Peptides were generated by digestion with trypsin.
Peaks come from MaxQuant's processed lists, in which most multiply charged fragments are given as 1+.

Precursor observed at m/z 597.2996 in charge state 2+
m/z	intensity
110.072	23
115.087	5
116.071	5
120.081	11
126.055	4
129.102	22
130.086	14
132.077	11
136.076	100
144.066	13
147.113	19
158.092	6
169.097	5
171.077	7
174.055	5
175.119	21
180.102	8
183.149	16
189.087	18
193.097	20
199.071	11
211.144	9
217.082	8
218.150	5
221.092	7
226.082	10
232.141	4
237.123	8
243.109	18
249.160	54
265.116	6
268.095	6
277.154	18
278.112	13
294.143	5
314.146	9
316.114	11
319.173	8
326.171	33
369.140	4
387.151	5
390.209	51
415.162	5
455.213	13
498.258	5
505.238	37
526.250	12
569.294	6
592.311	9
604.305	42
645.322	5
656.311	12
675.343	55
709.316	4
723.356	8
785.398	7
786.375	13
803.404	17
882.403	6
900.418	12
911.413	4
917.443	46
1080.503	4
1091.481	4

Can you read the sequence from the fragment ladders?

Given a precursor m/z of 597.2996 and a charge of 2+, the neutral mass equals 1192.585 Da.

y series, read from the C-terminus, starting from water plus a proton (19.018):
y1 175.119: +156.101 = R
y2 232.141: +57.022 = G
y3 319.173: +87.032 = S
y4 390.209: +71.036 = A
y5 505.238: +115.029 = D
y6 604.305: +99.067 = V
y7 675.343: +71.038 = A
y8 803.404: +128.061 = Q
y9 917.443: +114.039 = N
y10 1080.503: +163.060 = Y
Whole peptide (MH+) minus the last y ion: 113.09 = L/I

Answer: the peptide is LYNQAVDASGR, with calculated mass 1192.584 Da. The mass differences alone cannot distinguish L from I.

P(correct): 99%
Fragment annotation:
mz,ion
136.076,imm(Y)
675.343,y7
249.160,a2
390.209,y4
917.443,y9
604.305,y6
505.238,y5
175.119,y1
277.154,b2
243.109,internal-NQ
803.404,y8
278.112,internal-YN
786.375,b7-H2O
900.418,y9-NH3
314.146,internal-NQA
319.173,y3
785.398,y8-H2O
158.092,y1-NH3
294.143,y6-NH3²⁺
1080.503,y10
232.141,y2